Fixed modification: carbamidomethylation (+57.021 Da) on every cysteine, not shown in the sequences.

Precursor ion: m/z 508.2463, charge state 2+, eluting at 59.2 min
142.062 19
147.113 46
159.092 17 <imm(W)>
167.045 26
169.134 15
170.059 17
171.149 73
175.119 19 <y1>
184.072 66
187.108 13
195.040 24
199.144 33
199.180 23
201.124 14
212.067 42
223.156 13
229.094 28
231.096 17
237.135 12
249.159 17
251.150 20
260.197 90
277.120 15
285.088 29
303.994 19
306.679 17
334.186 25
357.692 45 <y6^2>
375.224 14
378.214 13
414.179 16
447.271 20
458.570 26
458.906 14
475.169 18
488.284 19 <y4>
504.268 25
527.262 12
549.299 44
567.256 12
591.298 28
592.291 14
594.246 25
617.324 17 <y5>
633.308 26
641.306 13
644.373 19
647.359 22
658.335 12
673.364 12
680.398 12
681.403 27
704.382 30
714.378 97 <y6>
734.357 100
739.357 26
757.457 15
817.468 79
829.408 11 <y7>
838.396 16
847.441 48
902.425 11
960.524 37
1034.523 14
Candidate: WDPEELAR
How sure: highly likely, 90%
Competing matches: -
Formula: C45H66N12O15; Calculated monoisotopic mass: 1014.4771 Da; Mass error: +1.0 ppm; Backbone bonds with an ion: 5 of 7; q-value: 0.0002; Protein match: NBAS subunit of NRZ tethering complex (NBAS, A0A3Q1MF39); Observed mass: 1014.478 Da; Order not shown by the fragments: E5-A7
Likely co-fragmented peptide: NNPVHLITEEDLK/3 at m/z 507.93, with y1 147.113, b2 229.094, y2 260.197, y3 375.224, y4 504.268, y5 633.308, y6 734.357, y7 847.441, y8 960.524

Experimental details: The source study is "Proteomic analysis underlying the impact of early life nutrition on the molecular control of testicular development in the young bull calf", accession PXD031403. Sample species: Bos taurus. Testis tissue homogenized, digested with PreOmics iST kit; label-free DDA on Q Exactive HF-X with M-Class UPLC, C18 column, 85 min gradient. Conditions of this sample: material: testes parenchyma. Peptides were generated by digestion with trypsin. Which fragmentation method? HCD.